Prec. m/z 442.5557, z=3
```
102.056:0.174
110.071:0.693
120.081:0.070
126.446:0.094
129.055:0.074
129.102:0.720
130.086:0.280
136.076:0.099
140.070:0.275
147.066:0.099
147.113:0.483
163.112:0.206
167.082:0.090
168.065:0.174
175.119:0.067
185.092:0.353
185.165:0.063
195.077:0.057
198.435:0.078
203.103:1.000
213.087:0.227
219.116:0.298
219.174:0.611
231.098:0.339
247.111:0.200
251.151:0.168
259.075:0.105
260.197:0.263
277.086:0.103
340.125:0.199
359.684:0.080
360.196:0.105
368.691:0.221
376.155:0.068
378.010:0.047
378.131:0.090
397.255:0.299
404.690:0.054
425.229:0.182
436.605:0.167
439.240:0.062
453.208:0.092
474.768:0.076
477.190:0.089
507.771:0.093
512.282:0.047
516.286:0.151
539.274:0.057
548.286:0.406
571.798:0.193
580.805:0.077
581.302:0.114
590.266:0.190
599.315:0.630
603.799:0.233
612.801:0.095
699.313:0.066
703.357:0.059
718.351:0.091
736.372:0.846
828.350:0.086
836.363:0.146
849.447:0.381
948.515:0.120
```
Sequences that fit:
1) TEM(+15.99)VIHSDHLK (99%)
Calculated monoisotopic mass: 1324.6445 Da
Mass error: +0.6 ppm
Matched intensity: 74%
Backbone bonds with an ion: 10 of 10
Protein match: AAA+ ATPase domain-containing protein (SMACR_02851, A0A8S8ZX32)
Position in protein: 141-151
Taxon: Sordaria macrospora
Stretches of unproven order: none
Peak annotations: imm(E) = 102.056, imm(H) = 110.071, y1-H2O = 129.102, y1-NH3 = 130.086, y1 = 147.113, a2 = 203.103, b2-H2O = 213.087, int. M(+15.99)V-CO = 219.116, b2 = 231.098, int. M(+15.99)V = 247.111, int. IH = 251.151, int. EM(+15.99)-H2O = 259.075, y2 = 260.197, int. EM(+15.99) = 277.086, int. HSD = 340.125, y6-H2O²⁺ = 359.684, int. M(+15.99)VI = 360.196, y6²⁺ = 368.691, int. EM(+15.99)V = 376.155, b3 = 378.131, y3 = 397.255, y7²⁺ = 425.229, int. IHSD = 453.208, y8²⁺ = 474.768, y4 = 512.282, y9-CH4SO²⁺ = 516.286, y9-H2O²⁺ = 539.274, y9²⁺ = 548.286, y10-CH4SO²⁺ = 580.805, y5-H2O = 581.302, b10²⁺ = 590.266, y5 = 599.315, y10-H2O²⁺ = 603.799, y10²⁺ = 612.801, y6-H2O = 718.351, y6 = 736.372, y7 = 849.447, y8 = 948.515

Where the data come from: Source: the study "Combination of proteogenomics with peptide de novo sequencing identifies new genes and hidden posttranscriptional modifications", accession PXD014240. Taxonomy: Sordaria macrospora. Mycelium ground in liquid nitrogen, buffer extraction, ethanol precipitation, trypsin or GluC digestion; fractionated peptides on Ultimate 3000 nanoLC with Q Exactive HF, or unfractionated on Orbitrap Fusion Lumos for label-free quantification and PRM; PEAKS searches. Protease used: trypsin.